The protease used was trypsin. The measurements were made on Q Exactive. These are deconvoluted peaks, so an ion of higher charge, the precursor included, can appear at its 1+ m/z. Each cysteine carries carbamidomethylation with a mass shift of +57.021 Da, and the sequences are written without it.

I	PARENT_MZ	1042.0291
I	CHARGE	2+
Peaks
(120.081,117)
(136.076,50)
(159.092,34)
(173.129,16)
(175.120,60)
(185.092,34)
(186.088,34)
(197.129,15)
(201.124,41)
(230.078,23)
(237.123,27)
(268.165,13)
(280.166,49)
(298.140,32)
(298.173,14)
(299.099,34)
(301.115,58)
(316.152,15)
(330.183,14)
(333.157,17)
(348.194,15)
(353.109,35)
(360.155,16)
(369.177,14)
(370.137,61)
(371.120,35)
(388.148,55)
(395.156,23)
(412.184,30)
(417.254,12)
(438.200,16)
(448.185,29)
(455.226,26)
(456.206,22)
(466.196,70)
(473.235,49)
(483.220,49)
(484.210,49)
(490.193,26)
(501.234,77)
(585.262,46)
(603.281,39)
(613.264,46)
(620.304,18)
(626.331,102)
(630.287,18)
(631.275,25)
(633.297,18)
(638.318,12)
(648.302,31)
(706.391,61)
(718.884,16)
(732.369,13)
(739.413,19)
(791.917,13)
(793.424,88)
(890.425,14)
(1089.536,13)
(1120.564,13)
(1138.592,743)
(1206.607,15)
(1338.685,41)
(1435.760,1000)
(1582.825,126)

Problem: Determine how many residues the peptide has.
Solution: 19 residues in total.

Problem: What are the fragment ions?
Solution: y13 = 1435.760; y10 = 1138.592; y14 = 1582.825; Imm-F = 120.081; y7 = 793.424; b5 = 501.234; b4-H2O = 370.137; y6 = 706.391; y1 = 175.120; b3 = 301.115; b4 = 388.148; b5-H2O = 483.220; a5 = 473.235; b5-NH3 = 484.210; internal SL = 201.124; b4-NH3 = 371.120; b2 = 186.088; internal PS = 185.092; internal DSL-H2O = 298.140; b6 = 648.302; b6-NH3 = 631.275; internal ND = 230.078; b6-H2O = 630.287; a6 = 620.304; internal SL-CO = 173.129; a4 = 360.155; internal SLF = 348.194; internal DSL = 316.152; internal SLF-H2O = 330.183; y14++ = 791.917

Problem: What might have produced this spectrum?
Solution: ANDSLFPSLPTFSPTSFVR, probability 0.99

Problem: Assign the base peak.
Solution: Assignment for m/z 1435.760: y13, i.e. the last 13 residues (PSLPTFSPTSFVR), charge 1+.